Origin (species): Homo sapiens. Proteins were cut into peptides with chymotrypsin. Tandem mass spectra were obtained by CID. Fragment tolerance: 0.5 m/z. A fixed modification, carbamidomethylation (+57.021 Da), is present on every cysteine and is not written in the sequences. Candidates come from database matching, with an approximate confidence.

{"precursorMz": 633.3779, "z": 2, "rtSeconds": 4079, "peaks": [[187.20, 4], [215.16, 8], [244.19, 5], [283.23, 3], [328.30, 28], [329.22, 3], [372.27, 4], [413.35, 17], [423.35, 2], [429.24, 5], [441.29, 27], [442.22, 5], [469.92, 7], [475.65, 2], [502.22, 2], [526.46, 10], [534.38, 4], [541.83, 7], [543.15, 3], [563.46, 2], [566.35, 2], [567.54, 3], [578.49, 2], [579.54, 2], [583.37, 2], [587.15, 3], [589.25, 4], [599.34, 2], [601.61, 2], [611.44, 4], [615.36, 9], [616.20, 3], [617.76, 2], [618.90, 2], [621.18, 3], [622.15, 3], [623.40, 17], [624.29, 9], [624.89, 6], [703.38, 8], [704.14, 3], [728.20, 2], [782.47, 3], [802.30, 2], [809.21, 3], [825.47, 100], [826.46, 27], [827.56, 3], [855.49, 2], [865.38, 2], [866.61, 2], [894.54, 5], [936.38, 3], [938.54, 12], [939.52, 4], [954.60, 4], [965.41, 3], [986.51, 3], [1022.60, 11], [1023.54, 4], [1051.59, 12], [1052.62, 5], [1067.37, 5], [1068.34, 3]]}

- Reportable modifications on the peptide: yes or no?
  No, there is none to report.

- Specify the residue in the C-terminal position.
  The residue is glutamine (Q).

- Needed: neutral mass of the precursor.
  1264.741 Da, where the mass equals 2 times (m/z − 1.00728).

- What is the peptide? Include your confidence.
  TIIIPENLKPQ
Reliability: firm
Other candidates: none

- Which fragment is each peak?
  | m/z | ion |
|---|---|
| 187.20 | a_2 |
| 215.16 | b_2 |
| 244.19 | y_2 |
| 328.30 | b_3 |
| 372.27 | y_3 |
| 413.35 | a_4 or y_7^2 |
| 423.35 | b_4-18 |
| 441.29 | b_4 |
| 442.22 | b_4 iso1 |
| 526.46 | y_9^2 |
| 599.34 | y_5 |
| 825.47 | y_7 |
| 826.46 | y_7 iso1 |
| 894.54 | b_8 |
| 938.54 | y_8 |
| 939.52 | y_8 iso1 |
| 1022.60 | b_9 |
| 1023.54 | b_9 iso1 |
| 1051.59 | y_9 |
| 1052.62 | y_9 iso1 |

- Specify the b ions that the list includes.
  b2, b3, b4, b8 and b9.

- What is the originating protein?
  Cytoplasmic aconitate hydratase (ACO1, P21399), residues 836 to 846.

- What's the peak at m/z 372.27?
  m/z 372.27 is y_3: the last 3 residues (KPQ), charge 1+.

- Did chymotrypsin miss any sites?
  1 missed, following L8.